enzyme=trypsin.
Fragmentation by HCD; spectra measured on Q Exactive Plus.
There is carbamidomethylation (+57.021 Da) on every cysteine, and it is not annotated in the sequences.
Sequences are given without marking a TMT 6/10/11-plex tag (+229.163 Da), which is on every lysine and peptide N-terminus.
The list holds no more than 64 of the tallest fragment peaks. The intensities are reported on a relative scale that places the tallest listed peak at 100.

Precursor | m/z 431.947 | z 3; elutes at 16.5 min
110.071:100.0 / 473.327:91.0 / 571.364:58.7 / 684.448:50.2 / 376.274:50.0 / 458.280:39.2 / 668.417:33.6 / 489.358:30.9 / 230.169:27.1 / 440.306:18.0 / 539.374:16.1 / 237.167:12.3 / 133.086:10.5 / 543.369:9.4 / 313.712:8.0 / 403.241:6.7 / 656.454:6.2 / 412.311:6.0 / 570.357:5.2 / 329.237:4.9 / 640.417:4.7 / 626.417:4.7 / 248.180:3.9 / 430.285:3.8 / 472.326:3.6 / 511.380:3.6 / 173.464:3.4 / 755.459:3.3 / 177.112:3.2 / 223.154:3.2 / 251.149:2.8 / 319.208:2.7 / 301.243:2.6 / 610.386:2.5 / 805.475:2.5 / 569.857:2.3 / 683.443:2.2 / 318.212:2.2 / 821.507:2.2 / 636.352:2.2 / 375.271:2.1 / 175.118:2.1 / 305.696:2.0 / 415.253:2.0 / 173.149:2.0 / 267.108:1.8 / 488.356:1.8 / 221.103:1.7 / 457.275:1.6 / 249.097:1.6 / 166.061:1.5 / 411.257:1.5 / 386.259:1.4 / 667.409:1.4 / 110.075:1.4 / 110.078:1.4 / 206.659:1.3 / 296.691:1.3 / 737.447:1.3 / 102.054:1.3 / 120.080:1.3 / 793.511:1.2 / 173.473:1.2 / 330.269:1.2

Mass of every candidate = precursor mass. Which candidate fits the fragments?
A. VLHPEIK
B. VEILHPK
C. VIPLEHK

B: VEILHPK.

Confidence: probable, 85%
Alternatives: PIVEHLK, unlikely, 5%
Peak labels (first sequence):
| m/z | ion |
|---|---|
| 102.05 | imm(E) |
| 110.07 | imm(H) |
| 223.15 | int LH-CO |
| 230.17 | intact tag |
| 237.17 | y2^2+ |
| 251.15 | int LH |
| 301.24 | a1 |
| 305.70 | y3^2+ |
| 329.24 | b1 |
| 376.27 | y1 |
| 411.26 | b5^2+ |
| 430.29 | a2 |
| 458.28 | b2 |
| 473.33 | y2 |
| 543.37 | a3 |
| 571.36 | b3 |
| 610.39 | y3 |
| 656.45 | a4 |
| 684.45 | b4 |
| 793.51 | a5 |
| 821.51 | b5 |